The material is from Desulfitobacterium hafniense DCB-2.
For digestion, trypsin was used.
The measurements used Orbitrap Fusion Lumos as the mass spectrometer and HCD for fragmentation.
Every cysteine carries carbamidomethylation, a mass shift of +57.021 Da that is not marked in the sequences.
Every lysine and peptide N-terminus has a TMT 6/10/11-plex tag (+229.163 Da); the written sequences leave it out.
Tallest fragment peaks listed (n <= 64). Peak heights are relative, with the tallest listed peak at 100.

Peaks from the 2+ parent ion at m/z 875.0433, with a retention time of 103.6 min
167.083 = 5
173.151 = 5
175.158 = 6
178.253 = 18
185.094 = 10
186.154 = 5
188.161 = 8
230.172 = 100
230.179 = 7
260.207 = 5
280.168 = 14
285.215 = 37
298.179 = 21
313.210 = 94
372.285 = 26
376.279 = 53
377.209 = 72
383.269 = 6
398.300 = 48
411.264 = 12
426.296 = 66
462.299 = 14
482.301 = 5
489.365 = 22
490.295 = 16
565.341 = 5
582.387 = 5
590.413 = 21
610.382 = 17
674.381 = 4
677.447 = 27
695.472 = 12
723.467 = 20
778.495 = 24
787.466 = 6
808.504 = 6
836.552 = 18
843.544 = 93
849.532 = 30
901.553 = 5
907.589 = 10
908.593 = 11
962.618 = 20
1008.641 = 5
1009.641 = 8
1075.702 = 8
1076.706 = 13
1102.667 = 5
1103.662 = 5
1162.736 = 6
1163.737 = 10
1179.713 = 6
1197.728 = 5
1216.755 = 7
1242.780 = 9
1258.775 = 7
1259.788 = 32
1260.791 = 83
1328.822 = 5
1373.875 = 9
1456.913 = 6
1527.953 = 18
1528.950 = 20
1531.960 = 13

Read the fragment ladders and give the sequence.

With m/z 875.0433 and charge 2+, the precursor has a neutral mass of 1748.072 Da.

y series, reading in from the C-terminus, initial value water plus a proton (19.018):
y1 376.279: +357.261 = K(+229.16)
y2 489.365: +113.086 = L/I
y3 590.413: +101.048 = T
y4 677.447: +87.034 = S
y5 778.495: +101.048 = T
y6 849.532: +71.037 = A
y7 962.618: +113.086 = L/I
y8 1075.702: +113.084 = L/I
y9 1162.736: +87.034 = S
y10 1259.788: +97.052 = P
From the last y ion up to MH+: 489.29 = possibly L/I + M(+15.99), or P + Y, after taking off the terminal +229.16 (order not shown)

Stepping through the b ions from the N-terminus, beginning from a proton (1.007):
b1 377.209: +376.202 = M(+15.99) with the terminal +229.16
b2 490.295: +113.086 = L/I
b4 674.381: +184.086 = possibly P + S (order not shown)
b5 787.466: +113.085 = L/I

We match the spectrum to M[Oxidation]IPSLLATSTLK, calculated mass 1748.052 Da. These steps cannot tell L from I.

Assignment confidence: 0.99
Ions assigned: 230.172 is intact tag; 377.209 is b(1); 426.296 is b(2)-CH4SO; 376.279 is y(1); 1259.788 is y(10); 849.532 is y(6); 677.447 is y(4); 778.495 is y(5); 489.365 is y(2); 590.413 is y(3); 298.179 is IPS internal; 962.618 is y(7); 723.467 is b(5)-CH4SO; 836.552 is b(6)-CH4SO; 610.382 is b(4)-CH4SO; 490.295 is b(2); 462.299 is a(2); 280.168 is IPS-H2O internal; 411.264 is IPSL internal; 908.593 is b(7)-CH4SO+i; 907.589 is b(7)-CH4SO; 1075.702 is y(8); 787.466 is b(5); 1162.736 is y(9); 482.301 is PSLLA internal; 1008.641 is b(8)-CH4SO; 674.381 is b(4)